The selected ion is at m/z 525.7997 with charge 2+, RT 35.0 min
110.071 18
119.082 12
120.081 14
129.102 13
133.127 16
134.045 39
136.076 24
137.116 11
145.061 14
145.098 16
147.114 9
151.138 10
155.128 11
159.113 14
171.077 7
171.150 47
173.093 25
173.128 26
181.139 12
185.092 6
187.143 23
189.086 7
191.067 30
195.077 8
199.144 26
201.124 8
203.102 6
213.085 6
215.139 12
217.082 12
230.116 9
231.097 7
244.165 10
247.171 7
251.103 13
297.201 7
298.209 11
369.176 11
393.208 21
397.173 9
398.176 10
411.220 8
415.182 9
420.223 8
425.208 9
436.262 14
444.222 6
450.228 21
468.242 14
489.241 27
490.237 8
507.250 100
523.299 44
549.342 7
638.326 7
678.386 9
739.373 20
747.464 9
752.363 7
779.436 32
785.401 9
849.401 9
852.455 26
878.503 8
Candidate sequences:
#1 TAVTELPSAR[Label:13C(6)] | 0.99
PTMs: a heavy SILAC label on R10; Theoretical neutral mass: 1049.5813 Da; Precursor error: +3.4 ppm; Matched intensity: 16%; Bonds covered: 6 of 9; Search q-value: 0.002; Protein match: Zinc finger MYM-type protein 6 (ZMYM6, O95789); Protein's organism: Homo sapiens
Peak identities: 145.098 = a2, 173.093 = b2, 181.139 = y1, 244.165 = a3, 436.262 = y4, 549.342 = y5, 678.386 = y6, 779.436 = y7, 852.455 = b9-H2O, 878.503 = y8

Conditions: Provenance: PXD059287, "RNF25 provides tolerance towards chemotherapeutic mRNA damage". The sample material stems from Homo sapiens. Digestion was done with trypsin. The mass spectrometer used was Q Exactive Plus, with HCD as the fragmentation method.